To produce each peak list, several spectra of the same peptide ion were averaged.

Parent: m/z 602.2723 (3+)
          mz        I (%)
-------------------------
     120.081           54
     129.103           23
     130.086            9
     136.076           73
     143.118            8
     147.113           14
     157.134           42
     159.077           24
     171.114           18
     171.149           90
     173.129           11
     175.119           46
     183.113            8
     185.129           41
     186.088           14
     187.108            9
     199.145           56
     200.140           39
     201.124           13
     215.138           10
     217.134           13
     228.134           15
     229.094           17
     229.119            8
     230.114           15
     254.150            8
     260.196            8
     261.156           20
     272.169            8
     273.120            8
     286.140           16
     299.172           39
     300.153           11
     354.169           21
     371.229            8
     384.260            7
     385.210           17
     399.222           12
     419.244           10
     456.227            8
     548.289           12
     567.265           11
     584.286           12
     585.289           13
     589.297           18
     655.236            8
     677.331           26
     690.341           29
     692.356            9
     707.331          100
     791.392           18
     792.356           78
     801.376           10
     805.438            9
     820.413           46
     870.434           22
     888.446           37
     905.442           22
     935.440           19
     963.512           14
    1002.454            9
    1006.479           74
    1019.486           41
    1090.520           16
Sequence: YN[Deamidated]GSSYPFPTTSETPR (strong)
Modified residues: deamidation on N2
Chemical formula: C80H113N19O29
Explained intensity: 22%
Bonds covered: 6 of 15
Order not shown by the fragments: Y1-F8, S12-T14
Fragment matches: y1 at 175.119, y2 at 272.169, y5 at 589.297, y6 at 690.341, y7 at 791.392, y8 at 888.446, y5-H2O^2 at 286.140, y8-H2O at 870.434, b6-H2O at 655.236, int. PTT at 300.153, immonium F at 120.081, immonium Y at 136.076

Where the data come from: Sample species: Escherichia coli. Acquired with HCD fragmentation.